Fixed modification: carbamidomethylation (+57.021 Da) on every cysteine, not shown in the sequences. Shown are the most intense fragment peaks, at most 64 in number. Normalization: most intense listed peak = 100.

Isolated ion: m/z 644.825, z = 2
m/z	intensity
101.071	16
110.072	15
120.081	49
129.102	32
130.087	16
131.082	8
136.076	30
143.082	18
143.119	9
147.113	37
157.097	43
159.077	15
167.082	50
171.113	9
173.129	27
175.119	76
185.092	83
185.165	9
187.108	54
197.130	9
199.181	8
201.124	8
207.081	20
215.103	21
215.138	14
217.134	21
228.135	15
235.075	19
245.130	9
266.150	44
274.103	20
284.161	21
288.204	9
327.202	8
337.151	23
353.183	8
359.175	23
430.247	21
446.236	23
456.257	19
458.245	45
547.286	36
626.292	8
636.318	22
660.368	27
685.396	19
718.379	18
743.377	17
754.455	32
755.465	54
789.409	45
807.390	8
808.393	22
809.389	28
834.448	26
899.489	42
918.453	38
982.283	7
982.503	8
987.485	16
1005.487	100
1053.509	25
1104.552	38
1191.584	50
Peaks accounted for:
175.119 → y_1
446.236 → y_4
547.286 → y_5
660.368 → y_6
789.409 → y_7
918.453 → y_8
1005.487 → y_9
1104.552 → y_10
1191.584 → y_11
185.092 → b_2
284.161 → b_3
987.485 → y_9-H2O
167.082 → b_2-H2O
266.150 → b_3-H2O
353.183 → b_4-H2O
157.097 → a_2
143.082 → int(AA)
187.108 → int(SV)
197.130 → int(LT-H2O)
215.138 → int(LT)
ID: PSVSEELTAAER
Est. probability: 99%
Also possible: none
Modifications: none; Protein match: Uncharacterized protein C1orf53 (C1orf53, Q5VUE5); Residues: 66-77

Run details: organism=Homo sapiens. The sample: method: Q Exactive, LC-MS/MS. Enzyme used for proteolysis: trypsin. Fragmented using HCD.